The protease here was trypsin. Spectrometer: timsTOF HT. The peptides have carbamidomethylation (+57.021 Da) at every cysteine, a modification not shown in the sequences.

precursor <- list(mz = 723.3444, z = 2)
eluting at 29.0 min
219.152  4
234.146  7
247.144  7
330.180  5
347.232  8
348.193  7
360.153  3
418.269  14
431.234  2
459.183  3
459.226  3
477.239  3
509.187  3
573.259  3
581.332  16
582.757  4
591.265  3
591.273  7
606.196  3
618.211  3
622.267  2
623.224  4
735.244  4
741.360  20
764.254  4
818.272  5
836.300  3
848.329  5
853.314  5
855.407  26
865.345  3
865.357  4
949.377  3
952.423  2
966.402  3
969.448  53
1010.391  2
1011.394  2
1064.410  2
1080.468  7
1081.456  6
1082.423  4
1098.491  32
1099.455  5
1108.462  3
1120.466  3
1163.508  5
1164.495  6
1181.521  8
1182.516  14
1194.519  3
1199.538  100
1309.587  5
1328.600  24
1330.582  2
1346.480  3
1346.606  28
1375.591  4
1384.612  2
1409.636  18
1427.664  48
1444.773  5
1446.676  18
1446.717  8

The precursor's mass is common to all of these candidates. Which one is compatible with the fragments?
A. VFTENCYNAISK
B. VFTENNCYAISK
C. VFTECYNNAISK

Option B. The b and y ions that match come to 13 for A, 16 for B and 11 for C.

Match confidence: 0.99
Assignments: 219.15 (a2); 234.15 (y2); 247.14 (b2); 330.18 (b3-H2O); 347.23 (y3); 348.19 (b3); 418.27 (y4); 459.18 (internal-TENN); 459.23 (b4-H2O); 477.24 (b4); 509.19 (internal-NCYA); 581.33 (y5); 591.27 (y10-H2O++); 591.27 (b5); 741.36 (y6); 848.33 (b7-NH3); 855.41 (y7); 865.36 (b7); 952.42 (y8-NH3); 969.45 (y8); 1011.39 (b8-NH3); 1080.47 (y9-H2O); 1081.46 (b9-H2O); 1082.42 (b9-NH3); 1098.49 (y9); 1099.46 (b9); 1181.52 (y10-H2O); 1182.52 (y10-NH3); 1194.52 (b10-H2O); 1199.54 (y10); 1328.60 (y11-H2O); 1346.61 (y11)